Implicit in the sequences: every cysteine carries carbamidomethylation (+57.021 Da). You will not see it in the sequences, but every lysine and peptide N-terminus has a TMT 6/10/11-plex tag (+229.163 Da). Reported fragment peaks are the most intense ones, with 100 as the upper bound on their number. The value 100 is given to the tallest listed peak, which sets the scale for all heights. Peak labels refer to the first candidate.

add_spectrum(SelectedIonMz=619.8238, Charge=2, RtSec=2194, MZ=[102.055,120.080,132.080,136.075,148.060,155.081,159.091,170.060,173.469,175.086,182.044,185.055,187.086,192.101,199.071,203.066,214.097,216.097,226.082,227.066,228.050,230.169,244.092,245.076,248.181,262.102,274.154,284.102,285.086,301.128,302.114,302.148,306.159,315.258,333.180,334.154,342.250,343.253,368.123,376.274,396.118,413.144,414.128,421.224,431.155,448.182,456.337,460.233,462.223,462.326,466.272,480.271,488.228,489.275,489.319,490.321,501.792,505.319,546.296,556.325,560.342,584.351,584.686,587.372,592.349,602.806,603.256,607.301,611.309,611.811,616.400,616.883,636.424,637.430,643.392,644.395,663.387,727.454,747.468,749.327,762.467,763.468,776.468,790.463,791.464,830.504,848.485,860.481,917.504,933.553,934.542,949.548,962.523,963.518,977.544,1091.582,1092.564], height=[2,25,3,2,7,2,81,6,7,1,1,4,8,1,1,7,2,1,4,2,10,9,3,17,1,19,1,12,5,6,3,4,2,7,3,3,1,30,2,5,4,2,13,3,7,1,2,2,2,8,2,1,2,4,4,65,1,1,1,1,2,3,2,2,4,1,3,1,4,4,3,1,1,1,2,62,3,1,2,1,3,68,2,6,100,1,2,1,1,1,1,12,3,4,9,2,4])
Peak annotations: 102.055 (E immonium), 120.080 (F immonium), 148.060 (y1), 155.081 (internal PG), 159.091 (W immonium), 230.169 (tag ion), 244.092 (y2-H2O), 245.076 (y2-NH3), 262.102 (y2), 301.128 (internal WN), 302.148 (internal FPG), 306.159 (internal FW-CO), 315.258 (a1), 334.154 (internal FW), 343.253 (b1), 431.155 (y3-NH3), 448.182 (y3), 462.326 (a2), 488.228 (internal PGFW), 490.321 (b2), 587.372 (b3), 611.309 (precursor-NH3++), 611.811 (precursor-NH3++ iso1), 616.400 (a4), 644.395 (b4), 749.327 (y6), 763.468 (a5), 791.464 (b5), 949.548 (a6), 977.544 (b6), 1091.582 (b7)
Top candidate: LFPGFWNE (confidence 99%)
Elemental formula: C59[13C]4H84N11[15N]O14
Precursor mass error: -0.3 ppm
Explained intensity: 74%
Bond coverage: 7 of 7
Observed mass: 1237.633 Da
Cleavage: one end was not made by the enzyme

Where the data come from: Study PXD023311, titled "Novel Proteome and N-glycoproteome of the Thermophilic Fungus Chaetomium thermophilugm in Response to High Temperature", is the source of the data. Sample species: Thermochaetoides thermophila. Proteolytic enzyme: trypsin. The instrument in this experiment was Q Exactive Plus; ions were fragmented by HCD.